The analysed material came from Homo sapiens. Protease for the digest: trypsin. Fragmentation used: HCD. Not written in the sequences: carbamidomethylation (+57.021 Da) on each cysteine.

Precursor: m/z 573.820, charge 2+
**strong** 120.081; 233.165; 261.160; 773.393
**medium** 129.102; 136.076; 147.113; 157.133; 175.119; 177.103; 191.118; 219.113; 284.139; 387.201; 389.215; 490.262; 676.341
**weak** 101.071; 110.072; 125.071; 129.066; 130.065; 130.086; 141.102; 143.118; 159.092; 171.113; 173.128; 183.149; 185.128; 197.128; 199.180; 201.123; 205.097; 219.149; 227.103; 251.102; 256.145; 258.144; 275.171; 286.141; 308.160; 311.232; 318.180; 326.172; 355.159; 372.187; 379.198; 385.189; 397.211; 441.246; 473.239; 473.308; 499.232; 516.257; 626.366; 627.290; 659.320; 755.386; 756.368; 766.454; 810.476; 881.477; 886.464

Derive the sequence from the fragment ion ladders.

The precursor, m/z 573.820 with charge state 2+, has neutral mass 1145.625 Da.

Starting from water plus a proton (19.018), the y series reads from the C-terminus:
y1 147.113: +128.095 = K
y2 275.171: +128.058 = Q
y3 389.215: +114.044 = N
y4 490.262: +101.047 = T
y5 676.341: +186.079 = W
y6 773.393: +97.052 = P
MH+ minus the last y ion: 373.24 = a stretch of undetermined residues

Partial sequence: [373.24]PWTNQK.

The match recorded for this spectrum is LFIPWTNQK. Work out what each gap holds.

373.24 = LFI (calculated 373.237)
The peptide's calculated mass is 1145.623 Da.

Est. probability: 99%
Marked peaks: 120.08 = immonium F | 233.17 = a2 | 261.16 = b2 | 773.39 = y6 | 129.10 = y1-H2O | 490.26 = y4 | 387.20 = y6(2+) | 147.11 = y1 | 676.34 = y5 | 389.22 = y3 | 284.14 = internal PW | 159.09 = immonium W | 130.09 = y1-NH3 | 256.15 = internal PW-CO | 258.14 = y2-NH3 | 627.29 = internal PWTNQ | 755.39 = y6-H2O | 275.17 = y2 | 756.37 = y6-NH3 | 499.23 = internal PWTN | 473.24 = y4-NH3 | 372.19 = y3-NH3 | 101.07 = immonium Q | 659.32 = y5-NH3 | 385.19 = internal PWT